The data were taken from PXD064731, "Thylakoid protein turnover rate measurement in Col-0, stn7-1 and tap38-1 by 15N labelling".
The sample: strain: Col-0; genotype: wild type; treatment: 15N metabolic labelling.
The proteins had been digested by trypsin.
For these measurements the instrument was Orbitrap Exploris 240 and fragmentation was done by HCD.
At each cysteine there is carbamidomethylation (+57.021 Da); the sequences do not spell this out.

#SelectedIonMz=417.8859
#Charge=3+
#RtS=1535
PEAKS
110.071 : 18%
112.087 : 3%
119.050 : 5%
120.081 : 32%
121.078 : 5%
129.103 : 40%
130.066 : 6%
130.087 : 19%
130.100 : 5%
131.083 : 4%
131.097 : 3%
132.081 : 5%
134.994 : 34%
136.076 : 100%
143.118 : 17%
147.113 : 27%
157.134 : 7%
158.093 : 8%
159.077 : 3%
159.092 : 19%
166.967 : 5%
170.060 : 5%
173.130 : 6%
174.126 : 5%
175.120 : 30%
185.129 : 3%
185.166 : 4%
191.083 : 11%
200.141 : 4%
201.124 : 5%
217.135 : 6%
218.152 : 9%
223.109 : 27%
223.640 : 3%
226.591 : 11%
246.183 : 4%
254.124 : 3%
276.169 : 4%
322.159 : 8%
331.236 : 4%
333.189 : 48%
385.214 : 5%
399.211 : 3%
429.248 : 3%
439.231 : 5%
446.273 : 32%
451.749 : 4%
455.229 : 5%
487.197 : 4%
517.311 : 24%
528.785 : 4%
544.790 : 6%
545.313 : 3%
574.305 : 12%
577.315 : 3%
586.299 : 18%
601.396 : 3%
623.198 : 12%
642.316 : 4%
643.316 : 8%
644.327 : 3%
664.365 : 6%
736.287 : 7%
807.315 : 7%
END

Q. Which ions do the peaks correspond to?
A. y1-H2O = 129.103; y1-NH3 = 130.087; imm. Y = 136.076; y1 = 147.113; imm. W = 159.092; y2-H2O = 200.141; y2-NH3 = 201.124; y2 = 218.152; a2 = 322.159; y3 = 331.236; y8²⁺ = 451.749; y9²⁺ = 544.790

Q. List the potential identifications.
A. YWNDKDVLAK
Probability: 99%

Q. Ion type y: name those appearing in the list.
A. y1, y2, y3, y8 and y9.

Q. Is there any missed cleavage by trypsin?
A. Cleavage was missed after K5, for a total of 1.